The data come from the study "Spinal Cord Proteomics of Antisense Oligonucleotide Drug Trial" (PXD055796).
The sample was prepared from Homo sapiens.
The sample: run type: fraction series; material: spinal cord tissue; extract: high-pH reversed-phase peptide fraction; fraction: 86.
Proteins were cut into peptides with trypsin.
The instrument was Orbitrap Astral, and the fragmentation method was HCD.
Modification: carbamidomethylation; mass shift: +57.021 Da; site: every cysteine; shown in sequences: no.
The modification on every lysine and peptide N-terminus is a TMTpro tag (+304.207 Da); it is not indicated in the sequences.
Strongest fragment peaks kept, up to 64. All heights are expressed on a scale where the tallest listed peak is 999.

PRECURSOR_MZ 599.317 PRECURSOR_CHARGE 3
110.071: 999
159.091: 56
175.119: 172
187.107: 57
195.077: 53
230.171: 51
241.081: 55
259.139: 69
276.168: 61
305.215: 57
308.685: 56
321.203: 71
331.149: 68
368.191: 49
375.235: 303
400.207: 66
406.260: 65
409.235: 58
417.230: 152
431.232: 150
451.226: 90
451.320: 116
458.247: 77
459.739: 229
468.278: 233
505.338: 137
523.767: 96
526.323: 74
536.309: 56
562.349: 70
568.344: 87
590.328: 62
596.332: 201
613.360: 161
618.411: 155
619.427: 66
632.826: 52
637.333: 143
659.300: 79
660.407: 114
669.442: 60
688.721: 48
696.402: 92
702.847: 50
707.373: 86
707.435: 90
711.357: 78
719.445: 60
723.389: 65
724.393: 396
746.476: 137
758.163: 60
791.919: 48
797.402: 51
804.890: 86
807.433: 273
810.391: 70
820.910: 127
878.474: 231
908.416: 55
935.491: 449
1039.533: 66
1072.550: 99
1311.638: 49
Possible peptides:
#1 YQQHGAGLFDVTR (99%)
Formula: C74[13C]7H123N21[15N]2O23 | Calculated mass: 1794.9338 Da | Bonds covered: 11 of 12 | Species: Homo sapiens | Observed mass: 1794.929 Da | Order taken from the database: F9-D10
Fragment annotation: 110.071: imm H; 175.119: y1; 259.139: y2-NH3; 276.168: y2; 305.215: whole tag; 375.235: y3; 431.232: b4^2+; 451.226: b5-NH3^2+; 459.739: b5^2+; 468.278: b1; 523.767: b7^2+; 568.344: a2; 596.332: b2; 637.333: y5; 696.402: a3; 702.847: b10-NH3^2+; 707.373: b3-NH3; 711.357: b10^2+; 724.393: b3; 807.433: y7; 878.474: y8; 935.491: y9; 1072.550: y10; 1311.638: y12-NH3